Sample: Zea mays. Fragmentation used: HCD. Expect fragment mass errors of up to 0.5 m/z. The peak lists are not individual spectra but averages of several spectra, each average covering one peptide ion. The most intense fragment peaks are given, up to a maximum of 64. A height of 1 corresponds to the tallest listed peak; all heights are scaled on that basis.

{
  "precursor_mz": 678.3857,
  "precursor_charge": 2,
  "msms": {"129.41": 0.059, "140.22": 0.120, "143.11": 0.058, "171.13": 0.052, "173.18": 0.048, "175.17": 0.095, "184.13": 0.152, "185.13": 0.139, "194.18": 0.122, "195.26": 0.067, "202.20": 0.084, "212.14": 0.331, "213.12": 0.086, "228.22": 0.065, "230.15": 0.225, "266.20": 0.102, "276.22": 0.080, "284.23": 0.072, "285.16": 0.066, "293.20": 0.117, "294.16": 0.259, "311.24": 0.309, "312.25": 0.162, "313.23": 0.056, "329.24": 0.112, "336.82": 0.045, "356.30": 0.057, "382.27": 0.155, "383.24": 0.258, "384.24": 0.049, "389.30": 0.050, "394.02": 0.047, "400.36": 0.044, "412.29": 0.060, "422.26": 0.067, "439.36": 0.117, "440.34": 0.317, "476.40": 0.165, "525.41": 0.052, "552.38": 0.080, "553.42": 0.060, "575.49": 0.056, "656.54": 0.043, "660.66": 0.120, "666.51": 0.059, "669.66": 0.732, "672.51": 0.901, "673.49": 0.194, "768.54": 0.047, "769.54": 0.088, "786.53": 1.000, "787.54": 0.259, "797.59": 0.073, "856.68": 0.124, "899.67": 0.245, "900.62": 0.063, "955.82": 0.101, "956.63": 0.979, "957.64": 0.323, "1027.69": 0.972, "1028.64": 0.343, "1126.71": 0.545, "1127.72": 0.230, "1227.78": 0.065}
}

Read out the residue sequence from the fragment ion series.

The neutral mass is 1354.757 Da for the 2+ precursor at m/z 678.3857.

Starting from water plus a proton (19.018), the y series reads from the C-terminus:
y1 175.17: +156.15 = R
y2 276.22: +101.05 = T
y3 389.30: +113.08 = L/I
y4 476.40: +87.10 = S
y5 575.49: +99.09 = V
y6 672.51: +97.02 = P
y7 786.53: +114.02 = N
y8 899.67: +113.14 = L/I
y9 956.63: +56.96 = G
y10 1027.69: +71.06 = A
y11 1126.71: +99.02 = V
y12 1227.78: +101.07 = T
Interval from the last y ion to the full peptide (MH+): 127.98 = K/Q

The b series goes from the N-terminus, and its starting value is a proton (1.007):
b2 230.15: +229.14 = a mass that would fit D + N, or K/Q + T
b3 329.24: +99.09 = V
b4 400.36: +71.12 = A

With a calculated mass of 1354.757 Da, QTVAGINPVSITR is the matched peptide. The ladders do not distinguish L from I or K from Q.

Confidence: confident, 99%
Marked peaks: 175.17: y1 | 202.20: a2 | 212.14: b2-H2O | 230.15: b2 | 276.22: y2 | 311.24: b3-H2O | 329.24: b3 | 336.82: y6 2+ | 382.27: b4-H2O | 383.24: b4-NH3 | 384.24: b4-NH3 iso1 | 389.30: y3 | 394.02: y7 2+ | 400.36: b4 | 439.36: b5-H2O | 440.34: b5-NH3 | 476.40: y4 | 552.38: b6-H2O | 575.49: y5 | 656.54: a7 | 666.51: b7-H2O | 669.66: precursor-H2O 2+ | 672.51: y6 | 673.49: y6 iso1 | 768.54: y7-H2O | 769.54: y7-NH3 | 786.53: y7 | 787.54: y7 iso1 | 899.67: y8 | 900.62: y8 iso1 | 956.63: y9 | 957.64: y9 iso1 | 1027.69: y10 | 1028.64: y10 iso1 | 1126.71: y11 | 1127.72: y11 iso1 | 1227.78: y12